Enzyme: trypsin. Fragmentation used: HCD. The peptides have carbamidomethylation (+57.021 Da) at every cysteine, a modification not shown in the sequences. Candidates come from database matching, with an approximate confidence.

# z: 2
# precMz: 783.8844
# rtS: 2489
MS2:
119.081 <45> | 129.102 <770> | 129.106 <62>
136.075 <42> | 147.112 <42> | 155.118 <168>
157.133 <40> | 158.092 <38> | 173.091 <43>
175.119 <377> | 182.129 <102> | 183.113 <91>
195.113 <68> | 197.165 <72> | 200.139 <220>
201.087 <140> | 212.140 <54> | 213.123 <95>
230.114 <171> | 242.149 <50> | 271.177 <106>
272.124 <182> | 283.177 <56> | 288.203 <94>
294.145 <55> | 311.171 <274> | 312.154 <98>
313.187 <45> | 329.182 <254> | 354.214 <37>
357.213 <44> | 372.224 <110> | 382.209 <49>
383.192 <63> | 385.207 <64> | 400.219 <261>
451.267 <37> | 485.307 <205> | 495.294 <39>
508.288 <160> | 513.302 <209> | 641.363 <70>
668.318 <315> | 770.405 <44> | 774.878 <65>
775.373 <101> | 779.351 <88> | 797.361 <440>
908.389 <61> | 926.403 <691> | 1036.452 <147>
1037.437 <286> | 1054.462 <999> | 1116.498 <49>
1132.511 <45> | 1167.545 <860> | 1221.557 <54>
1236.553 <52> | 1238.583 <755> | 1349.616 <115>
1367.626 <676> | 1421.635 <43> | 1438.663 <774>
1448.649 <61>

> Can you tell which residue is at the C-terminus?
Arginine, i.e. R.

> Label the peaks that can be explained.
y1+ +R 175.119
y2+ +L 288.203
y3+ +Y 451.267
y4+ +G 508.288
y5+ +C 668.318
y6+ +E 797.361
y7+ +E 926.403
y8+ +Q 1054.462
y9+ +L 1167.545
y10+ +A 1238.583
y11+ +Q(deam) 1367.626
y12+ +A 1438.663
b2+ +KA 200.139
b3+ +Q(deam) 329.182
b4+ +A 400.219
b5+ +L 513.302
b6+ +Q 641.363
b7+ +E 770.405
b10+ +ECG 1116.498
y1-NH3+ 158.092
y2-NH3+ 271.177
y6-H2O+ 779.351
y7-H2O+ 908.389
y8-H2O+ 1036.452
y8-NH3+ 1037.437
y10-NH3+ 1221.557
y11-H2O+ 1349.616
y12-NH3+ 1421.635
b2-H2O+ 182.129
b2-NH3+ 183.113
b3-H2O+ 311.171
b3-NH3+ 312.154
b4-H2O+ 382.209
b4-NH3+ 383.192
b5-H2O+ 495.294
a4+ 372.224
a5+ 485.307
p-H2O++ 774.878
p-NH3++ 775.373
internal AQ(deam)-CO 173.091
internal AQ(deam) 201.087
internal LQ 242.149
internal AQ(deam)A 272.124
internal ALQ 313.187
internal AQ(deam)AL 385.207
Imm-Y 136.075

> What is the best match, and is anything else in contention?
KAQ(deam)ALQEECGYLR (confidence 99%)

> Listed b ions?
b2, b3, b4, b5, b6, b7 and b10.